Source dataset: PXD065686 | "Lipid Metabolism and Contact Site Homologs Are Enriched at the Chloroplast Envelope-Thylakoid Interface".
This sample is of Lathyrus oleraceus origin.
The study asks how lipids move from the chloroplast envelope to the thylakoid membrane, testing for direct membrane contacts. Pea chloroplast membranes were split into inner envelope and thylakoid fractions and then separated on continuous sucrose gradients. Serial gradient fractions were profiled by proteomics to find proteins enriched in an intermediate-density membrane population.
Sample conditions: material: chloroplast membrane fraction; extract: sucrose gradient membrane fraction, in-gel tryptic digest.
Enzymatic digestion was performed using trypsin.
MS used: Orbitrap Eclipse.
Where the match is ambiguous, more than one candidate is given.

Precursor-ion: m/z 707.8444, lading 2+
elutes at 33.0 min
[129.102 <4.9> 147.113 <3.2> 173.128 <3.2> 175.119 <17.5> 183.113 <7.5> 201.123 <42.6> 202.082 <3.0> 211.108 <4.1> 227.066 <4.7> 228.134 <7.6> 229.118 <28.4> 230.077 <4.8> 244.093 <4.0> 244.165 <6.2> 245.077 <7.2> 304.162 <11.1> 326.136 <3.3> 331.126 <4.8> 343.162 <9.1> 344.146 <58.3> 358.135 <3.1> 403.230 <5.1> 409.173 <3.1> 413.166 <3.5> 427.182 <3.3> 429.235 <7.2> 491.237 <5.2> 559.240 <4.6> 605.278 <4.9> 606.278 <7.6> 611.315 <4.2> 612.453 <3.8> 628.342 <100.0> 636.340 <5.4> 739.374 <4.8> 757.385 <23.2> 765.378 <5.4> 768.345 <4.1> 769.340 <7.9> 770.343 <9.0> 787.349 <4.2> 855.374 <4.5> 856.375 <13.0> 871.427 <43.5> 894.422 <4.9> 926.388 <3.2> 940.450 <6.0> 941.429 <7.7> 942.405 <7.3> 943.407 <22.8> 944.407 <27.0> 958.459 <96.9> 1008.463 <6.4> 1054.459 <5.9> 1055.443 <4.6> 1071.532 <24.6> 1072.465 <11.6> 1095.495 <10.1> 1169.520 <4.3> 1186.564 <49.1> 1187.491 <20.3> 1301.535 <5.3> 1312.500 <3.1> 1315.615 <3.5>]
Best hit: VEDLSNEPQVER
Conf.: 0.99
Mods: none
Mass error: +0.5 ppm
Bonds covered: 10 of 11
Protein's organism: Pisum sativum
Residues whose order the peaks leave open: P8-Q9
Annotated peaks: 175.119 = y1, 201.123 = a2, 202.082 = int. SN, 211.108 = b2-18, 227.066 = int. ED-18, 228.134 = int. QV, 229.118 = b2, 244.093 = int. NE, 245.077 = int. ED, 304.162 = y2, 326.136 = b3-18, 331.126 = int. SNE, 344.146 = b3, 403.230 = y3, 611.315 = y5-17, 628.342 = y5, 739.374 = y6-18, 757.385 = y6, 769.340 = b7-18, 787.349 = b7, 871.427 = y7, 940.450 = y8-18, 941.429 = y8-17, 958.459 = y8, 1186.564 = y10, 1315.615 = y11